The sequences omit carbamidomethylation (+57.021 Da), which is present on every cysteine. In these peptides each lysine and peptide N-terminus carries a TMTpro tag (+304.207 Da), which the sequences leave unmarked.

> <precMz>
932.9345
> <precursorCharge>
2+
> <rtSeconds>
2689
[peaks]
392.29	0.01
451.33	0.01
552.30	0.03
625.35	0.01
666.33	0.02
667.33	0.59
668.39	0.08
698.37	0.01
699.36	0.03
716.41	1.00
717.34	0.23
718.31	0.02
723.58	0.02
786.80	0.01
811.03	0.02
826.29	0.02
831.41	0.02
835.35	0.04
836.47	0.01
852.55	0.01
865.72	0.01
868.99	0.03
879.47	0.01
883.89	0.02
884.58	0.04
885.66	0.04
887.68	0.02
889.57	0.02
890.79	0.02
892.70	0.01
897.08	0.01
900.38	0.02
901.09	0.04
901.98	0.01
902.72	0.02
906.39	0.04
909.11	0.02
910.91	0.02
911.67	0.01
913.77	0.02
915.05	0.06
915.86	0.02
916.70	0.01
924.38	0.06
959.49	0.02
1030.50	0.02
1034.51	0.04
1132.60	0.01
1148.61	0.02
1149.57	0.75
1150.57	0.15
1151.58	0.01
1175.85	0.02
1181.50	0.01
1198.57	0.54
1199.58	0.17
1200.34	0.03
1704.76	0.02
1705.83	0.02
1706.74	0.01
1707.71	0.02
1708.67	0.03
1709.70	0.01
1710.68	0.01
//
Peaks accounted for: 716.41 (y6) | 1030.50 (y9 +AQD) | 1198.57 (y11 +PA) | 552.30 (b2 +SC) | 667.33 (b3 +D) | 835.35 (b5 +PA) | 906.39 (b6 +A) | 1034.51 (b7 +Q) | 1149.57 (b8 +D) | 699.36 (y6-17) | 668.39 (b3 isotope) | 717.34 (y6 isotope) | 836.47 (b5 isotope) | 1150.57 (b8 isotope) | 1199.58 (y11 isotope)
Call: SCDPAAQDPCGLNR
Est. probability: 99%
Formula: C68[13C]7H122N22[15N]2O27S2
Monoisotopic mass: 1863.8528 Da
Intensity explained: 79%
Backbone bonds with an ion: 6 of 13
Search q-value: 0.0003
Observed mass: 1863.854 Da
Residues whose order the peaks leave open: S1-C2, P4-A5, P9-R14

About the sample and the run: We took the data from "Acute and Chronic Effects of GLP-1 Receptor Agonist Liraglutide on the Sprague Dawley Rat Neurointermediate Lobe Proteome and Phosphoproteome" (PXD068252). Sample from Rattus norvegicus. Experimental condition: material: neurointermediate lobe of pituitary; strain: Sprague Dawley; fraction: 12. The proteins were cleaved with trypsin. Setup: Orbitrap Fusion Lumos, CID. Fragment masses are of low resolution, good to about 0.5 m/z.